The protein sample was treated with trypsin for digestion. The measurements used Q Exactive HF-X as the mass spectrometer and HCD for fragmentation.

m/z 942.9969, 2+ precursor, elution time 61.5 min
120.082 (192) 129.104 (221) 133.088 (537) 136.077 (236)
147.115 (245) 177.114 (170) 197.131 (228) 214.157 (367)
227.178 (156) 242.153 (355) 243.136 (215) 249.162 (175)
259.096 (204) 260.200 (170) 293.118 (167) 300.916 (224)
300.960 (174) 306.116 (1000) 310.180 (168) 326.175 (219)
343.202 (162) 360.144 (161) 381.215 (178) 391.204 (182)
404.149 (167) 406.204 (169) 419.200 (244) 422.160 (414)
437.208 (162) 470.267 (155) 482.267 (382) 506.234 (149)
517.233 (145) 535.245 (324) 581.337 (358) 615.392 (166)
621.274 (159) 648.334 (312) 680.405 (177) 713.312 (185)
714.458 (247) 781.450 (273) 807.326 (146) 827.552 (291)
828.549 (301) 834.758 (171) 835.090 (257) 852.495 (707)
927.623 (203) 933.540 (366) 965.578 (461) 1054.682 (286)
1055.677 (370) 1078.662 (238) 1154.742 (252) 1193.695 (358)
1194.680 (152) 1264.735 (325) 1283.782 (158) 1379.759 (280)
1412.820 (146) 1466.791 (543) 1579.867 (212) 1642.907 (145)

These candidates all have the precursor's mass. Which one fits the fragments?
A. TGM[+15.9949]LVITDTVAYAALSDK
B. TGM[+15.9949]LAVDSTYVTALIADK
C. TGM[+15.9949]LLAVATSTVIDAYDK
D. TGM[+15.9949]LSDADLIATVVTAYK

D = TGM[+15.9949]LSDADLIATVVTAYK. For the b and y ions, the match counts are 5 for A, 5 for B, 5 for C and 19 for D.

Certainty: 0.99
Annotated peaks:
* 147.115 = y1
* 310.180 = y2
* 381.215 = y3
* 482.267 = y4
* 581.337 = y5
* 680.405 = y6
* 781.450 = y7
* 852.495 = y8
* 965.578 = y9
* 1078.662 = y10
* 1193.695 = y11
* 1264.735 = y12
* 1379.759 = y13
* 1466.791 = y14
* 1579.867 = y15
* 306.116 = b3
* 419.200 = b4
* 506.234 = b5
* 807.326 = b8
* 129.104 = y1-H2O
* 391.204 = a4
* 227.178 = int LI
* 136.077 = Imm-Y